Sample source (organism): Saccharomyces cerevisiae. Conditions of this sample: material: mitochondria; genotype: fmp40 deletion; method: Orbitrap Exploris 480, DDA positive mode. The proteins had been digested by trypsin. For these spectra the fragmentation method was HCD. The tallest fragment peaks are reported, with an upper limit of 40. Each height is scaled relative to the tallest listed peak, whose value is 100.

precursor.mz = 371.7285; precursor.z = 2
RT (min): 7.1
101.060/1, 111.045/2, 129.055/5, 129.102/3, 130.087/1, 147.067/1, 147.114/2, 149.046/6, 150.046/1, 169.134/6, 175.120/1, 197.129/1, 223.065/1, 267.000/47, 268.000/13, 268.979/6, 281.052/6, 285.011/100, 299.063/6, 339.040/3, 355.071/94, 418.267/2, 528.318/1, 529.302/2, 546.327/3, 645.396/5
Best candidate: PVQTGLK
How sure: about even, 55%
Close rivals: PVNSVVK (less likely, 30%)
Different peptides fit this precursor.
Precursor neutral mass: 741.442 Da
Ions assigned, assuming the first: {"147.114": "y1", "418.267": "y4", "546.327": "y5", "645.396": "y6", "197.129": "b2", "129.102": "y1-H2O", "130.087": "y1-NH3", "528.318": "y5-H2O", "529.302": "y5-NH3", "169.134": "a2"}